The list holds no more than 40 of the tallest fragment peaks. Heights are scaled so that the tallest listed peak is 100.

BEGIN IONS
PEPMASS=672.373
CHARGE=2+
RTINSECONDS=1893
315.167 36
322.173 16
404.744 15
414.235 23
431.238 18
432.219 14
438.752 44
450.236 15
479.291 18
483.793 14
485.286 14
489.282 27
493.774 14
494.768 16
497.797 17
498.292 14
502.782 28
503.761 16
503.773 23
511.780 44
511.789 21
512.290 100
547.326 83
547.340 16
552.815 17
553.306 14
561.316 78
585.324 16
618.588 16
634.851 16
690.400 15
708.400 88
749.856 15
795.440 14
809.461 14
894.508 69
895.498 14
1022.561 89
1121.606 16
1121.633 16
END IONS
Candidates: {"PSKGPLQSVQVFG": "99%"}
Modified residues: none
Calculated mass: 1342.7245 Da
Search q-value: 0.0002
Peak assignments:
y3	322.173
y4	450.236
b7	708.400
b8	795.440
b9	894.508
b10	1022.561
b10²⁺	511.789
b11	1121.633
b11²⁺	561.316
b12²⁺	634.851
b7-H2O	690.400
b9-H2O²⁺	438.752
b10-H2O²⁺	502.782
b11-NH3²⁺	552.815
int. QSV	315.167
int. SVQV	414.235

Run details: The origin of the sample is Mus musculus. Experimental condition: material: liver; extract: endogenous peptide extract. No protease step here; the peptides were measured undigested. Source instrument: timsTOF HT.